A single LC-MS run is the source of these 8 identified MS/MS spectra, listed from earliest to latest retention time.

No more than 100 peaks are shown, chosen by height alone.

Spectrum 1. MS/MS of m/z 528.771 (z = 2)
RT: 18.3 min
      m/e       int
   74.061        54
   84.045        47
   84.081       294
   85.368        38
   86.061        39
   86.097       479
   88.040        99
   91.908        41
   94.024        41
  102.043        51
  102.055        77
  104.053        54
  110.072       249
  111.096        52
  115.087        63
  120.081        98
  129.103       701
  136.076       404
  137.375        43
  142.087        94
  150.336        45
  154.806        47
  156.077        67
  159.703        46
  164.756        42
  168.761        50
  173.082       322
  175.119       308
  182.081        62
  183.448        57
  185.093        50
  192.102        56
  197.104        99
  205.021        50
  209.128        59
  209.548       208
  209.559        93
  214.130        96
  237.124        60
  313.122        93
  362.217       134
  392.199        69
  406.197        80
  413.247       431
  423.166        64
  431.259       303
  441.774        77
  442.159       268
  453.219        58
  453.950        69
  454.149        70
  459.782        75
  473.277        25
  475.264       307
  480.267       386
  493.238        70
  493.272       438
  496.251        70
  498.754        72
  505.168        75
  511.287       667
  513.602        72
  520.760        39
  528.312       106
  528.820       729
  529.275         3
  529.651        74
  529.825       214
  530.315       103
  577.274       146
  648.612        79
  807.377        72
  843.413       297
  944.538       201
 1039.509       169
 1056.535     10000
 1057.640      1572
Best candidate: GRFSEPHAR
Confidence in the match: strong, 90%
Modifications: none | Order not shown by the fragments: G1-R2, F3-E5, P6-H7
Assignments:
parent 1056.535
y_4 480.267
y_1 175.119
y_7 843.413
imm(H) 110.072
b_5 577.274
b_2-NH3 197.104
imm(F) 120.081
b_2 214.130
b_7^2+ 406.197
imm(E) 102.055
imm(E-H2O) 84.045

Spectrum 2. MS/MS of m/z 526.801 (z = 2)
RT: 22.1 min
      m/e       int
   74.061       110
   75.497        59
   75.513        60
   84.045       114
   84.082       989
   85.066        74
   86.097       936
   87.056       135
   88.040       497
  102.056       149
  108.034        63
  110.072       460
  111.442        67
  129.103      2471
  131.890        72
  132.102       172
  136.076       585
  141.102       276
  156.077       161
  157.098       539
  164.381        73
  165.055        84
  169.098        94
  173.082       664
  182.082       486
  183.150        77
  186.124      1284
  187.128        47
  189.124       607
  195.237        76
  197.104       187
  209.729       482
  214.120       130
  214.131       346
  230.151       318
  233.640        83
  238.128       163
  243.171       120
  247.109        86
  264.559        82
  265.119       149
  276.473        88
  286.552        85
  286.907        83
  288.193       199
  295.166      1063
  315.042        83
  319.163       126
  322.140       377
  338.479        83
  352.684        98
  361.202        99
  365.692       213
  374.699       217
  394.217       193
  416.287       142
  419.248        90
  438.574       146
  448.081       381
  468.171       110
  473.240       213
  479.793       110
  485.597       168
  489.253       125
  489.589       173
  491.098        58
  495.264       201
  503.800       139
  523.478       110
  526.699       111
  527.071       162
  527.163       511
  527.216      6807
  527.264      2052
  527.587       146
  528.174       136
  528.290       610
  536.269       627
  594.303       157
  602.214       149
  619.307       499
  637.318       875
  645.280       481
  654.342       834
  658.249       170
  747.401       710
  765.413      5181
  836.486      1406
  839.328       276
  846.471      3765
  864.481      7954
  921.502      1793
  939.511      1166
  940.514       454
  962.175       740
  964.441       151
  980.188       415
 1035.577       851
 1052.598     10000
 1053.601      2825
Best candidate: GRHANTKVGL
Confidence in the match: very strong, 99%
Modifications: none | Order not shown by the fragments: G1-R2, H3-N5
Assignments:
parent 1052.598
b_8 864.481
b_7 765.413
b_8-H2O 846.471
parent 13C 1053.601
VG-CO internal 129.103
b_9 921.502
a_8 836.486
imm(K-NH3) 84.082
imm(L/I) 86.097
b_6 637.318
b_7-H2O 747.401
b_5 536.269
y_2 189.124
VG internal 157.098
b_6-H2O 619.307
imm(H) 110.072
b_2 214.131
TK internal 230.151
b_7-NH3^2+ 374.699
y_3 288.193
b_2-NH3 197.104
y_1 132.102
y_4 416.287
imm(N) 87.056
b_6^2+ 319.163
imm(T) 74.061

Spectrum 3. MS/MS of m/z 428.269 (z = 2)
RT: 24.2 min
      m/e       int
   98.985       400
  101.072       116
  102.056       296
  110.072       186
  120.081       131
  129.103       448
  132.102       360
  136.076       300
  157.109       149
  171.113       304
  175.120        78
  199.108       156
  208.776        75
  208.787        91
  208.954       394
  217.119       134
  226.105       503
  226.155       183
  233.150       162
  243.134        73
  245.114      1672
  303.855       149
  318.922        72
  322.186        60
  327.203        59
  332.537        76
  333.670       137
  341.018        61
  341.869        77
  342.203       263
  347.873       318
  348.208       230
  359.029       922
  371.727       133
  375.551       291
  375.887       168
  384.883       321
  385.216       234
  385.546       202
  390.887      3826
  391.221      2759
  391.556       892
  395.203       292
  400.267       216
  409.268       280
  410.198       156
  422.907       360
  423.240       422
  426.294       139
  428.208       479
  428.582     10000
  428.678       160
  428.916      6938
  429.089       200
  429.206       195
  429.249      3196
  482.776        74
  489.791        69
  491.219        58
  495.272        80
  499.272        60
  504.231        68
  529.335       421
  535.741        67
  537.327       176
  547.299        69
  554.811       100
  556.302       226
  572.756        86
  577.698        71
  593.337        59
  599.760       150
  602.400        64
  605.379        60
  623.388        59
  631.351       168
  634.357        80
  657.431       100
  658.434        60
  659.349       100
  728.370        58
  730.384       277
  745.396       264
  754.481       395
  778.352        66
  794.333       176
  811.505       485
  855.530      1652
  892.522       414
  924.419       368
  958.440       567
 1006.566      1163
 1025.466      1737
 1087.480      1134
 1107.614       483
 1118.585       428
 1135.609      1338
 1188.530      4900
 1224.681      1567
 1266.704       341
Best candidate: TPKPKATL
Confidence in the match: strong, 90%
Modifications: none | Order not shown by the fragments: P4-A6
Assignments:
parent 855.530
y_5 529.335
y_7 754.481
y_1 132.102
a_2 171.113
y_2 233.150
b_2 199.108
y_6 657.431
y_6 13C 658.434
b_6-H2O 605.379
b_3 327.203
b_6 623.388

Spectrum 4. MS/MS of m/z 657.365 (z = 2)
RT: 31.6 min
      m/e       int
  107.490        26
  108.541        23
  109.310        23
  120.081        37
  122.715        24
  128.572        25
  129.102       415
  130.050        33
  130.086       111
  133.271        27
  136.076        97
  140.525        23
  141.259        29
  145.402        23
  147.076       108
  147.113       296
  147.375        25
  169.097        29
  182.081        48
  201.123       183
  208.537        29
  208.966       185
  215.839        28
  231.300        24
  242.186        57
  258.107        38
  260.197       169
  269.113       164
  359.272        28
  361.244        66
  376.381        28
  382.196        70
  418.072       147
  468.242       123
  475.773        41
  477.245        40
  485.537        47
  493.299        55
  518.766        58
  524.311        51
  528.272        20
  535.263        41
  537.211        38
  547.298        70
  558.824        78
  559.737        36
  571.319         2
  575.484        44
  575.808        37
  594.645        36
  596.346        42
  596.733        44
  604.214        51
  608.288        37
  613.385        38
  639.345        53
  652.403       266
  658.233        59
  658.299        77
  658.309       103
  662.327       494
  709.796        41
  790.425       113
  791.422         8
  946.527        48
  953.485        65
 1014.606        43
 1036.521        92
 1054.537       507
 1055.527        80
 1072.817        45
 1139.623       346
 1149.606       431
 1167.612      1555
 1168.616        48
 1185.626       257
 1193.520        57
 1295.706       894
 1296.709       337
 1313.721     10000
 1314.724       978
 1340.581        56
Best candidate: KRFDDKYTLK
Confidence in the match: very strong, 99%
Modifications: none | Order not shown by the fragments: R2-D4
Assignments:
parent 1313.721
b_9 1167.612
parent 13C 1314.724
b_8 1054.537
b_5 662.327
b_9-H2O 1149.606
y_1-H2O 129.102
a_9 1139.623
y_1 147.113
y_5 652.403
y_9 1185.626
y_2 260.197
b_7-H2O^2+ 468.242
b_6 790.425
y_1-NH3 130.086
imm(Y) 136.076
b_8-H2O 1036.521
b_4 547.298
y_3 361.244
b_7 953.485
b_8-H2O^2+ 518.766
y_2-H2O 242.186
y_4 524.311
b_9 13C 1168.616
b_7^2+ 477.245
imm(F) 120.081
b_6 13C 791.422

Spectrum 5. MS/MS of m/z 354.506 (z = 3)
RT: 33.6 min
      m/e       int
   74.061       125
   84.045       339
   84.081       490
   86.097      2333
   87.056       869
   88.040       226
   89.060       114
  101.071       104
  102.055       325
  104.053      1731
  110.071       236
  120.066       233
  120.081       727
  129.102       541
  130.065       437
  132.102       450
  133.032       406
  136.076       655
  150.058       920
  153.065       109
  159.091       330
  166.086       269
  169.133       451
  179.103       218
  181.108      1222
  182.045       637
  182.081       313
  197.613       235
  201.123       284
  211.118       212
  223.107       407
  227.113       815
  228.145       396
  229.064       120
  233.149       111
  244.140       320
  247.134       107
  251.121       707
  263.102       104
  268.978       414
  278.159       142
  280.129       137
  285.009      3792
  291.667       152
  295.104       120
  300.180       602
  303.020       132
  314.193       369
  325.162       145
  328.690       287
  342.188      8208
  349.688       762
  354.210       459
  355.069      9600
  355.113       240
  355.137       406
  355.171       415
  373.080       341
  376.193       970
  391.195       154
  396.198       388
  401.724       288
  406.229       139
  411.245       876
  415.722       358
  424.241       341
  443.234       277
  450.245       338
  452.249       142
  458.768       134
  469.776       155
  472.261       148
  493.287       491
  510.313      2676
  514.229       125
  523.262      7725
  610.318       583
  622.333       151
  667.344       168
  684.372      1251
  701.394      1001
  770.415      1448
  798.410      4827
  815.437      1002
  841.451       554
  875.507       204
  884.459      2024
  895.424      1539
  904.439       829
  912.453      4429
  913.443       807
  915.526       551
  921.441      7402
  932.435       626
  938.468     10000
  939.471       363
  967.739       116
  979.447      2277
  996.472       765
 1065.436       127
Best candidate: RRGAWGNNM
Confidence in the match: strong, 90%
Modifications: none | Order not shown by the fragments: R1-G6
Assignments:
b_7 798.410
b_8 912.453
a_8 884.459
imm(M) 104.053
b_8-NH3 895.424
a_7 770.415
b_6 684.372
y_1 150.058
imm(N) 87.056
b_5-NH3 610.318
b_4-NH3 424.241
imm(W) 159.091
b_6-NH3 667.344
b_7-NH3^2+ 391.195

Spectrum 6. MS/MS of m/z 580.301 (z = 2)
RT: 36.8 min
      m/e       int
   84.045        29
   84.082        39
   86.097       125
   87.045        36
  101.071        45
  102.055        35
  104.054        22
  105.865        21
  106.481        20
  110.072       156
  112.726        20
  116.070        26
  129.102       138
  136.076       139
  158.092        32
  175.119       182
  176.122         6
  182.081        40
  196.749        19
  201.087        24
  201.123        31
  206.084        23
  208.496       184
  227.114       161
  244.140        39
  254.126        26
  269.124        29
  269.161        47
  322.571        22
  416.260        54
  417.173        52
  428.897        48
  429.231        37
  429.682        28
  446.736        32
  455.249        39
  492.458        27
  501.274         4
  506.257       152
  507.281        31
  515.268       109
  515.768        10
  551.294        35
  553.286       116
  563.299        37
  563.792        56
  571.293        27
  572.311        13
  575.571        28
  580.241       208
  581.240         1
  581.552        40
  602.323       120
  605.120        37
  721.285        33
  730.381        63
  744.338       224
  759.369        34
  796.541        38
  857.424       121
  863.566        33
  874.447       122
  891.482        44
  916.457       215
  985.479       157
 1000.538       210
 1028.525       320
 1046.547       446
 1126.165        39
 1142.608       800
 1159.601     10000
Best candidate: SRWQGELQR
Confidence in the match: strong, 90%
Modifications: none | Order not shown by the fragments: S1-R2, G5-E6
Assignments:
b_6 744.338
y_7 916.457
y_1 175.119
b_2-NH3 227.114
b_8 985.479
imm(L/I) 86.097
b_7 857.424
y_5 602.323
y_6 730.381
y_3 416.260
imm(Q) 101.071
b_2 244.140
imm(E) 102.055
y_1-NH3 158.092
imm(E-H2O) 84.045
parent-H2O^2+ 571.293
y_1 13C 176.122

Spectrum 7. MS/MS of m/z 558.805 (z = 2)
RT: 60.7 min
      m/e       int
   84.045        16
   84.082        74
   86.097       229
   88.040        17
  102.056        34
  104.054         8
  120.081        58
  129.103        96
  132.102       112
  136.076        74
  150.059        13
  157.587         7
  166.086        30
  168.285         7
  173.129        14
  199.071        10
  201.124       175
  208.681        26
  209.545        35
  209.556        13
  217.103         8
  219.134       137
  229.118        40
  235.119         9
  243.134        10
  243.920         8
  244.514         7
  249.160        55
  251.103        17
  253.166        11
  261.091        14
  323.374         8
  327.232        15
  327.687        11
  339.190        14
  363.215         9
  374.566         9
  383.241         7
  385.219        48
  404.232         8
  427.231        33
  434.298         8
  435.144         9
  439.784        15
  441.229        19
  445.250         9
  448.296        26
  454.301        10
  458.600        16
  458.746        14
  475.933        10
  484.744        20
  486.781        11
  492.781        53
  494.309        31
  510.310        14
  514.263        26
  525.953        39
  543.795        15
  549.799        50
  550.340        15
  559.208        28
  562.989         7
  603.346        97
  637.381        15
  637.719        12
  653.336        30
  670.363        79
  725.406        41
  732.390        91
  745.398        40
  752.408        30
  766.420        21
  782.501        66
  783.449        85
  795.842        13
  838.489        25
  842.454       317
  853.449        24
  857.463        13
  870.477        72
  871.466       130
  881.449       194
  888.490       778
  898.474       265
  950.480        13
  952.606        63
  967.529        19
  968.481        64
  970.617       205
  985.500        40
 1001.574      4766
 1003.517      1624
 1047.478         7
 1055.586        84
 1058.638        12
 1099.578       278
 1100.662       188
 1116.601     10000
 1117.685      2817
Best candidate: DIRERVESL
Confidence in the match: very strong, 99%
Modifications: none | Order not shown by the fragments: V6-E7
Assignments:
parent 1116.601
y_8 1001.574
y_7 888.490
b_7 898.474
imm(L/I) 86.097
b_7-NH3 881.449
a_2 201.124
y_2 219.134
y_7-NH3 871.466
y_1 132.102
y_5 603.346
y_6 732.390
b_5 670.363
y_7-H2O 870.477
b_8-NH3 968.481
y_8-NH3^2+ 492.781
parent-H2O^2+ 549.799
b_3 385.219
b_2 229.118
b_8 985.500
imm(E) 102.056
b_6-NH3 752.408
b_5-NH3 653.336
b_4 514.263
b_8-NH3^2+ 484.744
b_7-NH3^2+ 441.229
a_1 88.040
imm(E-H2O) 84.045

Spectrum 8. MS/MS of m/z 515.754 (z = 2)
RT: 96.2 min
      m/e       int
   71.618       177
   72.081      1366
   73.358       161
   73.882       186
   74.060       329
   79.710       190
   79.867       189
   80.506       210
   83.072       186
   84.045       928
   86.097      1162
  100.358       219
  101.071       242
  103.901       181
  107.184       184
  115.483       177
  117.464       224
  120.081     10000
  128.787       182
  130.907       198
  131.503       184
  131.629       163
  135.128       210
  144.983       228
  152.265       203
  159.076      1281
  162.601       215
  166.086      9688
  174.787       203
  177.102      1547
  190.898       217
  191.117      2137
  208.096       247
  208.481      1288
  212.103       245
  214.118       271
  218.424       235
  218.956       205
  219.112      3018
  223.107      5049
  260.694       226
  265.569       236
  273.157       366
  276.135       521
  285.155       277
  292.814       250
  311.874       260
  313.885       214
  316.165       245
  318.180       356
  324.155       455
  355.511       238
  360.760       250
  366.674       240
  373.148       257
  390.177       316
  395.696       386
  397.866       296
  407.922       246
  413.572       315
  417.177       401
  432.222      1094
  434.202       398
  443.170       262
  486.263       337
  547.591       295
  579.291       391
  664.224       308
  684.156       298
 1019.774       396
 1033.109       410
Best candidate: FAVNFQTGF
Confidence in the match: very strong, 99%
Modifications: none | Order not shown by the fragments: F1-A2
Assignments:
imm(F) 120.081
y_1 166.086
y_2 223.107
b_2 219.112
a_2 191.117
imm(V) 72.081
TG internal 159.076
b_4 432.222
imm(Q-NH3) 84.045
FQ internal 276.135
y_3 324.155
y_4-H2O 434.202
b_5 579.291
b_3 318.180
imm(T) 74.060
NFQ internal 390.177
AVN internal 285.155
VN internal 214.118
imm(Q) 101.071

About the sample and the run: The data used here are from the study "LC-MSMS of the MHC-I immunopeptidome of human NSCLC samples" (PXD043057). In terms of species, the sample is from Homo sapiens. Measurement was carried out with no protease digestion. MS/MS acquired on orbitrap.